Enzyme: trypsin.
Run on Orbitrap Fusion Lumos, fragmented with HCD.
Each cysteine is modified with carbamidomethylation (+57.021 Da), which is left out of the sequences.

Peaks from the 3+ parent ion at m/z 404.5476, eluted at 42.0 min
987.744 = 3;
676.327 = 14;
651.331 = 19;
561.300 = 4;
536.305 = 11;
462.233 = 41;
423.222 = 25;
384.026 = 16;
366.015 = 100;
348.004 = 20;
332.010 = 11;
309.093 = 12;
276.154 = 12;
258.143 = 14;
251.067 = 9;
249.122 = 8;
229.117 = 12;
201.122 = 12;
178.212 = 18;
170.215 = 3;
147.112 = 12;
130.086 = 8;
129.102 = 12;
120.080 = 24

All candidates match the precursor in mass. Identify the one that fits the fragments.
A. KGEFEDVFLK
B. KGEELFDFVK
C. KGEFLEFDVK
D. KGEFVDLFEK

KGEFVDLFEK, candidate D. Compare the matched b and y ions: 2 for A, 1 for B, 2 for C and 8 for D.

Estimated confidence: confident
Explained peaks: 462.23 is b4 | 423.22 is y3 | 120.08 is immonium F | 651.33 is y5 | 258.14 is y2-H2O | 676.33 is b6 | 129.10 is y1-H2O | 276.15 is y2 | 147.11 is y1 | 201.12 is int(DL-CO) | 229.12 is int(DL) | 536.31 is y4 | 130.09 is y1-NH3 | 561.30 is b5